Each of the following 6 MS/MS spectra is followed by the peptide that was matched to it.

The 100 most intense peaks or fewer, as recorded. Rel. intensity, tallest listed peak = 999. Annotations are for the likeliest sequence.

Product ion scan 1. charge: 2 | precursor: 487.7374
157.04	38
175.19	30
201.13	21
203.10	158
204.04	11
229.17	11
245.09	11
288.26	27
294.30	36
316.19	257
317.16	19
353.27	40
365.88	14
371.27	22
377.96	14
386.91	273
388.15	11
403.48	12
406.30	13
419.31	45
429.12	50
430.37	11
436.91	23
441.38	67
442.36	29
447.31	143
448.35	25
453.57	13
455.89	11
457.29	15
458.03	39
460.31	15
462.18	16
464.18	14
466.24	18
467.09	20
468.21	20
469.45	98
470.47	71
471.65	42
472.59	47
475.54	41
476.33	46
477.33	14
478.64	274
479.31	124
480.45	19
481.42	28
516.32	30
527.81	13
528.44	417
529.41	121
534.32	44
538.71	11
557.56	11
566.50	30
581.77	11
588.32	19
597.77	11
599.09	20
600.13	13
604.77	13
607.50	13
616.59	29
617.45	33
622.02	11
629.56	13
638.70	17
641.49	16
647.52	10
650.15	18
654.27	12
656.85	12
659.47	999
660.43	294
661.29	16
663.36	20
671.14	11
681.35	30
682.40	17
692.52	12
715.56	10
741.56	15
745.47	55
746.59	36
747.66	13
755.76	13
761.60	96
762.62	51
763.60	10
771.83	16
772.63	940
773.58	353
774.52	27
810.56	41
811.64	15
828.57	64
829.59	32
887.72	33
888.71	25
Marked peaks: 175.19 a2, 203.10 b2, 288.26 a3, 294.30 y2, 316.19 b3, 386.91 y6^2, 419.31 a4, 441.38 y3, 447.31 b4, 448.35 b4+i, 478.64 prec-18^2, 516.32 b5-18, 528.44 y4, 529.41 y4+i, 534.32 b5, 659.47 y5, 660.43 y5+i, 681.35 b6, 682.40 b6+i, 772.63 y6, 773.58 y6+i, 810.56 b7-18, 811.64 b7-18+i, 828.57 b7, 829.59 b7+i
Best hit: SDIMSFFK
How sure: 99%
Explained intensity: 72%; Bond coverage: 6 of 7

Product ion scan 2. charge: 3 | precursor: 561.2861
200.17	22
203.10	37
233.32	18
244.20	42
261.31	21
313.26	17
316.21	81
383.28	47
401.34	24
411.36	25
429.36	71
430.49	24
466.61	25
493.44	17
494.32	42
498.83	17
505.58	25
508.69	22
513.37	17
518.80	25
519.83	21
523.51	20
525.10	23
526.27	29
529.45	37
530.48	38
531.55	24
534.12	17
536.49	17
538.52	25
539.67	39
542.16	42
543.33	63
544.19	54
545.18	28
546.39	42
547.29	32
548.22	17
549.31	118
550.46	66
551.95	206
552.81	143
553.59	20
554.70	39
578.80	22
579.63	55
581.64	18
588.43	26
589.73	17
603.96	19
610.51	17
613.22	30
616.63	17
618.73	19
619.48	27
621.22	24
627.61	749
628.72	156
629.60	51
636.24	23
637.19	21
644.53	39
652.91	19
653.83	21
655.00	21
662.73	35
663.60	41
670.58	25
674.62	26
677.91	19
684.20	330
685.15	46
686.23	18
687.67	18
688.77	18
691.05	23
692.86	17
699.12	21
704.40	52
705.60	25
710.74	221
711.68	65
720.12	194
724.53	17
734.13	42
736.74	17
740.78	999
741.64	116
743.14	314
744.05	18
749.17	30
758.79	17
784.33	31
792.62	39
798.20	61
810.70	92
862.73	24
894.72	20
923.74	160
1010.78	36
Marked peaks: 203.10 b2, 244.20 y2, 316.21 b3, 429.36 b4, 430.49 b4+i, 526.27 b5, 529.45 y5, 627.61 y11^2, 644.53 y6, 684.20 y12^2, 710.74 b13-18^2, 720.12 b13^2, 740.78 y13^2, 743.14 y7, 744.05 y7+i, 810.70 b7
Best hit: SDLLPHFEVDAVDPK
How sure: 99%
Explained intensity: 51%; Bond coverage: 9 of 14

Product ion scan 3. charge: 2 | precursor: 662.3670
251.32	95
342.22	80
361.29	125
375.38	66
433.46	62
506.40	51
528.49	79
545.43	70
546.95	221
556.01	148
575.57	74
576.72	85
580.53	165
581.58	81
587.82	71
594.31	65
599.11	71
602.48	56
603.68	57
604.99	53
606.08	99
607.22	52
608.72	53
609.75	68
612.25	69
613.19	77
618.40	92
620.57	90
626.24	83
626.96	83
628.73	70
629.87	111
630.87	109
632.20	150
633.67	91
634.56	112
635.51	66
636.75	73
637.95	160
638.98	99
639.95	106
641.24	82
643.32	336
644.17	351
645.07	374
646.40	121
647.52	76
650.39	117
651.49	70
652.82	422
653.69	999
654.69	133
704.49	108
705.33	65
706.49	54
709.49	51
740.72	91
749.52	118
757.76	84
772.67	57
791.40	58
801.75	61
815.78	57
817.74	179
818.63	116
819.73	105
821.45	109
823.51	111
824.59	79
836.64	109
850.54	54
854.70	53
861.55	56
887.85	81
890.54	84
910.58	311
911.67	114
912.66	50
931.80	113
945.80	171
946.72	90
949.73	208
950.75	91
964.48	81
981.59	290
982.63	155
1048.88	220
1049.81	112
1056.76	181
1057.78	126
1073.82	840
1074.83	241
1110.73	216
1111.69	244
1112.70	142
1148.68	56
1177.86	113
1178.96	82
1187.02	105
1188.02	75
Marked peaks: 251.32 b2, 375.38 y3, 575.57 y5, 602.48 b5-18, 603.68 b5-17, 620.57 b5, 653.69 prec-18^2, 704.49 y6, 705.33 y6+i, 817.74 y7, 836.64 b7, 931.80 b8-18, 945.80 y8, 946.72 y8+i, 949.73 b8, 950.75 b8+i, 1048.88 b9, 1049.81 b9+i, 1056.76 y9-17, 1057.78 y9-17+i, 1073.82 y9, 1074.83 y9+i, 1177.86 b10, 1178.96 b10+i, 1187.02 y10, 1188.02 y10+i
Best hit: HLQQIESIVEK
How sure: 99%
Explained intensity: 36%; Bond coverage: 10 of 10

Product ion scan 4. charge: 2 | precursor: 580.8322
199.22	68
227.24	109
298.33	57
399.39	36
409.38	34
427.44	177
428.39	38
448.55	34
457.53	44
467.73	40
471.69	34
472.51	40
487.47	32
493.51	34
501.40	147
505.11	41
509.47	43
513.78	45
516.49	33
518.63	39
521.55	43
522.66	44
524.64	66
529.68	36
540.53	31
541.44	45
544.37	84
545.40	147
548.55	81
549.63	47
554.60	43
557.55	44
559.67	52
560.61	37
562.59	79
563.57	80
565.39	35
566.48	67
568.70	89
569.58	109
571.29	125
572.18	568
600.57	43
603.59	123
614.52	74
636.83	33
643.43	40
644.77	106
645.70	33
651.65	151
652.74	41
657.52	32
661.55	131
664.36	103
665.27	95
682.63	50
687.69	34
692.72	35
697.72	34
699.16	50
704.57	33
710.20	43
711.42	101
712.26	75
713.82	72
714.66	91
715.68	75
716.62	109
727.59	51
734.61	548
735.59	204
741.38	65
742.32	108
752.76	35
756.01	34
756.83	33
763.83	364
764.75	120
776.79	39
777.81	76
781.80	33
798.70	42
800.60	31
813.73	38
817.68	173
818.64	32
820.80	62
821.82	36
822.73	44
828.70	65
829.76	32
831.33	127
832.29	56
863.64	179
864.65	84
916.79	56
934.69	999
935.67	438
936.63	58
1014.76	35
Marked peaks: 227.24 b2, 298.33 b3, 399.39 a4, 427.44 b4, 428.39 b4+i, 572.18 prec-18^2, 716.62 y6-18, 734.61 y6, 735.59 y6+i, 863.64 y7, 864.65 y7+i, 934.69 y8, 935.67 y8+i, 1014.76 b9
Best hit: LLAEPLDYVK
How sure: 98%
Explained intensity: 39%; Bond coverage: 4 of 9

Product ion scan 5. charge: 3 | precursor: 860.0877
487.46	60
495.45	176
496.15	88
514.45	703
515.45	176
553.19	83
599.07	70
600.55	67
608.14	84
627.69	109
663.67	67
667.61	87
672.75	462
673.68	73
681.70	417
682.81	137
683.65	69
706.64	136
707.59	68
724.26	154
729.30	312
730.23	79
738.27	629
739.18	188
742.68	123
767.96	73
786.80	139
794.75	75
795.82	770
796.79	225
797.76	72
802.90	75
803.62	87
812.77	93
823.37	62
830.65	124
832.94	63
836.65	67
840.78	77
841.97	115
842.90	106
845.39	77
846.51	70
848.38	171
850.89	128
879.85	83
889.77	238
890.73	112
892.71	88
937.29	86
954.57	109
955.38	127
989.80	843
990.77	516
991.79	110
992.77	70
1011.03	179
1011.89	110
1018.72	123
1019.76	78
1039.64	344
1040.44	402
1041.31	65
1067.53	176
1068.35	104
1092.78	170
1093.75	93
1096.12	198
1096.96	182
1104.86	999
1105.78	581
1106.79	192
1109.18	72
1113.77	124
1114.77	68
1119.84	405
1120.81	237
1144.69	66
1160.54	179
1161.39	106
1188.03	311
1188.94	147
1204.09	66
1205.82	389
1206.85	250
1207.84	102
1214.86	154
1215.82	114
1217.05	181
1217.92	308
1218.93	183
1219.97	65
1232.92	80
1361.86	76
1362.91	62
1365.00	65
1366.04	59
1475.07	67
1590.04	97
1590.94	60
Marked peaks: 495.45 y8^2, 553.19 y9^2, 599.07 b11-18^2, 608.14 b11^2, 672.75 b12-18^2, 681.70 b12^2, 706.64 y6, 707.59 y6+i, 729.30 b13-18^2, 738.27 b13^2, 795.82 b14^2, 892.71 y7, 937.29 b16^2, 989.80 y8, 990.77 y8+i, 1104.86 y9, 1105.78 y9+i, 1113.77 b10, 1114.77 b10+i, 1188.03 y20^2, 1214.86 b11, 1215.82 b11+i, 1217.05 b21^2, 1217.92 y10, 1218.93 y10+i, 1361.86 b12, 1362.91 b12+i, 1365.00 y11, 1366.04 y11+i, 1475.07 b13, 1590.04 b14, 1590.94 b14+i
Best hit: GM[+15.9949]SAEEIHELTFIDPWFLGELK
How sure: 90%
Explained intensity: 46%; Bond coverage: 9 of 21

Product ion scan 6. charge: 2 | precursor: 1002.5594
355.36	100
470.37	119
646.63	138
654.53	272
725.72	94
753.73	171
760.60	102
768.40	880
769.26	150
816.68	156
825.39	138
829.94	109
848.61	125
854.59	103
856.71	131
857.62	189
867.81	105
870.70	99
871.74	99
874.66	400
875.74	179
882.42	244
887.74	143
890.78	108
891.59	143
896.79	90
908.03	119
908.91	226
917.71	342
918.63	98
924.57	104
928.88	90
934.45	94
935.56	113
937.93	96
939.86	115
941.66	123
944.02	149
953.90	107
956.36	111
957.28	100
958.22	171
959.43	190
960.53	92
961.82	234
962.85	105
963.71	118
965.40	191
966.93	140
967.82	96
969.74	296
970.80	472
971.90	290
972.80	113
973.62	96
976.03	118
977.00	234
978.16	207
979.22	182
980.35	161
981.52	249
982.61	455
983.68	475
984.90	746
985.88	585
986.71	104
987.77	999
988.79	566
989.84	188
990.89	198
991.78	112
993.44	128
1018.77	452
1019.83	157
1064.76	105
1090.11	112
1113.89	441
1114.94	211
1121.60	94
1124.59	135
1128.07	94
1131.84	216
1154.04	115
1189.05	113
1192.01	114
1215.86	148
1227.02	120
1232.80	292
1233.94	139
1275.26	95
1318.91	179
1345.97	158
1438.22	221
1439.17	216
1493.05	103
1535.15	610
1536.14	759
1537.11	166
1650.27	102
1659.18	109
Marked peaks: 470.37 b4, 646.63 y6, 760.60 b7-18, 768.40 y14^2, 825.39 y15^2, 874.66 b8-17, 875.74 b8-17+i, 882.42 y16^2, 891.59 b8, 987.77 b9-17, 988.79 b9-17+i, 1113.89 y10, 1114.94 y10+i, 1227.02 y11, 1438.22 y13, 1439.17 y13+i, 1535.15 y14
Best hit: LQNNPPNLIPQESLVVTK
How sure: 90%
Explained intensity: 28%; Bond coverage: 7 of 17

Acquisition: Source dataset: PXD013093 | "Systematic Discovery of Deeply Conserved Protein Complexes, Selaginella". This one is from Selaginella moellendorffii. Protease: trypsin. Spectra from Orbitrap Fusion Lumos. Fragment m/z values are accurate only to about 0.5.